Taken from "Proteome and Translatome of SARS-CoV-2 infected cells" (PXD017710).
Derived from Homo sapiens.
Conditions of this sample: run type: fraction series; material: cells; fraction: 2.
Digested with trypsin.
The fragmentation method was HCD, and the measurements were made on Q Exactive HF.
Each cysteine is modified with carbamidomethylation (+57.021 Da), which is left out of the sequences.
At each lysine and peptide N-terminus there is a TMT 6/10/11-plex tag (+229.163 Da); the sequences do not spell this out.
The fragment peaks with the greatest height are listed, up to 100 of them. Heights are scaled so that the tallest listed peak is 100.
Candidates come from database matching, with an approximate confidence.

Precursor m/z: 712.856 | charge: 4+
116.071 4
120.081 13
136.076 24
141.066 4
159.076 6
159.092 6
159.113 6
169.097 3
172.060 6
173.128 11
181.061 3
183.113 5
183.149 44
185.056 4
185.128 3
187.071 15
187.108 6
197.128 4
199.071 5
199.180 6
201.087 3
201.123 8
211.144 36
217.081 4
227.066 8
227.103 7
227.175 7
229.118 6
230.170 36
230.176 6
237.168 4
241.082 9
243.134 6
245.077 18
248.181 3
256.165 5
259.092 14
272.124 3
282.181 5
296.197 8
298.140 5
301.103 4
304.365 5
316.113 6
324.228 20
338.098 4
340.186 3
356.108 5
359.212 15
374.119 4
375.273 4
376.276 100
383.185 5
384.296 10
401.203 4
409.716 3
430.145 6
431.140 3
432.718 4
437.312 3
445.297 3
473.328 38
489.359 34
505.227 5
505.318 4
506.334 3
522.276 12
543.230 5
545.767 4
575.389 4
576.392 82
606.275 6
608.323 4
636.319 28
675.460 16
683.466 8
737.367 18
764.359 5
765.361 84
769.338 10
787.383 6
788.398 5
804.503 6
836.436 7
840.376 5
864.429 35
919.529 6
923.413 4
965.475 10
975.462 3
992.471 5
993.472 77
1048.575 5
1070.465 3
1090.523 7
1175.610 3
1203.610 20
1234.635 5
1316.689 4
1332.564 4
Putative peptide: CDTYATEFDLEAEEYVPLPK
Conf.: strong
Molecular formula: C123[13C]8H196N24[15N]2O42S
Theoretical neutral mass: 2847.3930 Da
Source protein: RuvB-like 1 (RUVBL1, Q9Y265)
Taxon: Homo sapiens
Order not shown by the fragments: C1-D2, T6-E7, F8-D9, L10-V16, P17-L18
Ion assignments: {"y1": 376.276, "y2": 473.328, "y2++": 237.168, "y4": 683.466, "b2": 505.227, "b3": 606.275, "b4": 769.338, "b5": 840.376, "b7": 1070.465, "b9": 1332.564, "b6-H2O": 923.413, "immonium F": 120.081, "immonium Y": 136.076, "cleaved tag": 230.170}